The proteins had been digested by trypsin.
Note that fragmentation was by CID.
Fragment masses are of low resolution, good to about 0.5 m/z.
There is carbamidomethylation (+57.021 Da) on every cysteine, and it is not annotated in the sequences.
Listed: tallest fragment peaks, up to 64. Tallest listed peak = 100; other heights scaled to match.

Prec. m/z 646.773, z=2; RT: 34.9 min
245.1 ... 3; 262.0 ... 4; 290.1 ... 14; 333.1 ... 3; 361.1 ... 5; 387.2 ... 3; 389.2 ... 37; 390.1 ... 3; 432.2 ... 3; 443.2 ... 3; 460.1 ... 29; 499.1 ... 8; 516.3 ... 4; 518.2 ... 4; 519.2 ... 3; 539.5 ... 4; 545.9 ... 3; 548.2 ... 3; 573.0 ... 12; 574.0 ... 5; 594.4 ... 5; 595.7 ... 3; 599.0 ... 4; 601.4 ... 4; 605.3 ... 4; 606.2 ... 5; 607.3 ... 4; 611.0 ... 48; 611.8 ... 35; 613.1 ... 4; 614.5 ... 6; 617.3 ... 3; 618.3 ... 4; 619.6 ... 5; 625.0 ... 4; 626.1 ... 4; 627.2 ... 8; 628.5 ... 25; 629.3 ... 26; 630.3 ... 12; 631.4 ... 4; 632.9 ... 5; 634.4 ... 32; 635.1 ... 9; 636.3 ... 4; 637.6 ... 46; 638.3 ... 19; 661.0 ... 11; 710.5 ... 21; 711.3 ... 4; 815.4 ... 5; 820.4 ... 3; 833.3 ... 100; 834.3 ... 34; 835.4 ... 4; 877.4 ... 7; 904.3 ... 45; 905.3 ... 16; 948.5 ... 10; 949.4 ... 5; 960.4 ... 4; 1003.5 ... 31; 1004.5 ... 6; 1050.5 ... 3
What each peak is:
y7+: 833.3
parent-H2O++: 637.6
y8+: 904.3
b3+: 389.2
y7+ iso1: 834.3
y9+: 1003.5
b4+: 460.1
y8+ iso1: 905.3
b2+: 290.1
y9+ iso1: 1004.5
y7-H2O+: 815.4
a3+: 361.1
a2+: 262.0
b9+: 960.4
b3+ iso1: 390.1
y2+: 333.1
a4+: 432.2
Shortlist: {"CEVAPGCGEWK": "almost certain"}
Calculated mass: 1291.5325 Da
Intensity explained: 49%
Backbone bonds with an ion: 4 of 10
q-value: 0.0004
Observed mass: 1291.531 Da
Order not fixed by the main ion series: C1-E2, P5-E9, W10-K11